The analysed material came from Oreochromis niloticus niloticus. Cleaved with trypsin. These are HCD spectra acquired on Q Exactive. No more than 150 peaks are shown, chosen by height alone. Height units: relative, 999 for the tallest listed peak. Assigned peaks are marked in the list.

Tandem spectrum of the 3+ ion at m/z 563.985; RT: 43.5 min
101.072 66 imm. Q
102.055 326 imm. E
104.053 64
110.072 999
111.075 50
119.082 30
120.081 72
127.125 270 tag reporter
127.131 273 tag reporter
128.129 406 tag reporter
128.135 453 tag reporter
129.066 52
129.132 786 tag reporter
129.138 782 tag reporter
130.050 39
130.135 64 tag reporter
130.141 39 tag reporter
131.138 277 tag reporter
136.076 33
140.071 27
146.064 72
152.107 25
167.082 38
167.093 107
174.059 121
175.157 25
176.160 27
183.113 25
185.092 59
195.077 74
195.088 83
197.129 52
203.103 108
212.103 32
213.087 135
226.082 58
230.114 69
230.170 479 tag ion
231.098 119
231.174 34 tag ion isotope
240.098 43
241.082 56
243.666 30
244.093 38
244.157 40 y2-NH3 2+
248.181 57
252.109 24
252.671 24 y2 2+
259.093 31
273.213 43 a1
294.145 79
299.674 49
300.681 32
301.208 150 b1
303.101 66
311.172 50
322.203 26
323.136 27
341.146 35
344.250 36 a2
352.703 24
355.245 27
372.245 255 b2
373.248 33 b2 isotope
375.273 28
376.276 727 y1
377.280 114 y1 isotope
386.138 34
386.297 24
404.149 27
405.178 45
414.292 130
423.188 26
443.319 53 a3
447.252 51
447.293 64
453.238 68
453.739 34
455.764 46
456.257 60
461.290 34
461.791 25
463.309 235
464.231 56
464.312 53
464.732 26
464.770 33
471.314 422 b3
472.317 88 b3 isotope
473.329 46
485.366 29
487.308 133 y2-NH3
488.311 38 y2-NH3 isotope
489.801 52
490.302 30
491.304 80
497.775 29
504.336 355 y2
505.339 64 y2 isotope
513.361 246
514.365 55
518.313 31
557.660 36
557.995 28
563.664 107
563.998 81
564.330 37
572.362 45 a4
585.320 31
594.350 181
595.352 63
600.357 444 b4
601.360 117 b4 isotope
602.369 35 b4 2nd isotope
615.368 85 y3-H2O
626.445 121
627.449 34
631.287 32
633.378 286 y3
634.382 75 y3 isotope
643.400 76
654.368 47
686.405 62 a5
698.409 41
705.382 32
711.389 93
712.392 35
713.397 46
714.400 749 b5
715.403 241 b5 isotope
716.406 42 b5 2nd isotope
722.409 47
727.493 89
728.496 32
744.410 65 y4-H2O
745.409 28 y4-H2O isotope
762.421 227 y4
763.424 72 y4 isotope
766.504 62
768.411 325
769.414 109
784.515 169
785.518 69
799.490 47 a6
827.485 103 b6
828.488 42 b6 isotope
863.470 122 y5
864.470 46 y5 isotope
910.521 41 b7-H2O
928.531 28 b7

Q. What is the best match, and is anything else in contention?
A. (+229.16)-AAVENLTEEQK(+229.16)
Estimated probability: 99%
Looks chimeric with: (+229.16)-ALVLTGHGGYDK(+229.16), 3+, precursor 563.66. Ions: b2 414.292, y2 491.304, b3 513.361, b4 626.445, y3 654.368, y4 711.389, b5 727.493, y5 768.411, b6 784.515